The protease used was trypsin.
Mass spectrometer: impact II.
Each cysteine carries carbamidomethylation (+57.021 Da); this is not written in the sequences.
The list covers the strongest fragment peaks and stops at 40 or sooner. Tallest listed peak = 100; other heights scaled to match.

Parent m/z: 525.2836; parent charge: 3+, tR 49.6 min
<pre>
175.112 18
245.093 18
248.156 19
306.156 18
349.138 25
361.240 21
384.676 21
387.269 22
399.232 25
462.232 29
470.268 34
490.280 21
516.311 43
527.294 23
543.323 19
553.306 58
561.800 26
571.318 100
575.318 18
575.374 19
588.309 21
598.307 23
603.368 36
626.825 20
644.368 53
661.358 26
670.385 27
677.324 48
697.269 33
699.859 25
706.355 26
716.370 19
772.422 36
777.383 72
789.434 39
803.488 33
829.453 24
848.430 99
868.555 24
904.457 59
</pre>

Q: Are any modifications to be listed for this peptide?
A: No, there is none to report.

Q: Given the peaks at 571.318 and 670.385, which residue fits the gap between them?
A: Difference 99.067, in line with valine (V) (residue mass 99.068).

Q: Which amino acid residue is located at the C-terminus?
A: Lysine [K].

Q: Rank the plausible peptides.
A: {"RIEATVDGELELTK": 0.99}

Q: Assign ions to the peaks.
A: y2 at 248.156; y3 at 361.240; b3 at 399.232; b4 at 470.268; y4 at 490.280; a5 at 543.323; b5-H2O at 553.306; b5 at 571.318; y11++ at 588.309; y5 at 603.368; b6 at 670.385; y7 at 789.434; y8 at 904.457